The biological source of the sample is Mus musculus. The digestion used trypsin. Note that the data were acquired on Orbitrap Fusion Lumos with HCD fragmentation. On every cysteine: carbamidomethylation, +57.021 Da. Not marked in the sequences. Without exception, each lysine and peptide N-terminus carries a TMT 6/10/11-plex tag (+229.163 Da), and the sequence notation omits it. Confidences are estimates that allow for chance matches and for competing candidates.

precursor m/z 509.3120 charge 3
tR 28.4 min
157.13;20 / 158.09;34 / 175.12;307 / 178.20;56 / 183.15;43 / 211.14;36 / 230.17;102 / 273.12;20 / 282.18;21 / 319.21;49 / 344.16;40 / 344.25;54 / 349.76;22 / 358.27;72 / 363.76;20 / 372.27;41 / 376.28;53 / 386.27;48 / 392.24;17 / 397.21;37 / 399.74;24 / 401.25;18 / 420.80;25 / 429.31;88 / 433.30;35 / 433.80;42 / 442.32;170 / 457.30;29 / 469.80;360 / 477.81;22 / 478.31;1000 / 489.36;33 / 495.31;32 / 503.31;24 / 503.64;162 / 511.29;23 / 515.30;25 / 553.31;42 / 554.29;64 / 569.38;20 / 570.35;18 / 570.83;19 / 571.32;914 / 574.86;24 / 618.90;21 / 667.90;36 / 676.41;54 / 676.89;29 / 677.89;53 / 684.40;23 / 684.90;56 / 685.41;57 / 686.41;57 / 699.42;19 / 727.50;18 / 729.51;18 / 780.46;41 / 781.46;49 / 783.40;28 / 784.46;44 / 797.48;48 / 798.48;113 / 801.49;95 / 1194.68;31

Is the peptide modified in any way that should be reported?
No, nothing to report.

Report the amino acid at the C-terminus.
Arginine, written R.

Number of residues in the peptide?
9 amino acid residues.

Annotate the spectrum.
- 175.12: y1 +R
- 571.32: y5
- 783.40: y7 +PD
- 570.83: y8 2+ +K
- 386.27: b1 +R
- 372.27: b2 2+ +K
- 420.80: b3 2+ +P
- 478.31: b4 2+ +D
- 618.90: b7 2+ +PLA
- 676.41: b8 2+ +D
- 158.09: y1-NH3
- 273.12: y2-NH3
- 344.16: y3-NH3
- 553.31: y5-H2O
- 554.29: y5-NH3
- 363.76: b2-NH3 2+
- 469.80: b4-NH3 2+
- 574.86: b6-NH3 2+
- 667.90: b8-NH3 2+
- 503.31: prec-H2O 3+
- 503.64: prec-NH3 3+
- 183.15: internal PL-CO
- 211.14: internal PL
- 282.18: internal PLA
- 397.21: internal DPLA
- 570.35: internal KPD
- 230.17: whole tag

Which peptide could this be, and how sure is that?
#1 RKPDPLADR	near certain, 99%

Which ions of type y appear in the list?
y1, y5, y7 and y8.

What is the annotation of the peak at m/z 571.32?
The ion y5 gives the peak at m/z 571.32; it corresponds to the last 5 residues (PLADR), charge 1+.

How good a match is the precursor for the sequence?
The computed m/z is 509.3120; the error is therefore 0.0 ppm.

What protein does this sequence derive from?
Solute carrier family 35 (UDP-N-acetylglucosamine (UDP-GlcNAc) transporter), member 3 (Slc35a3, E9Q3V2), residues 66 to 74.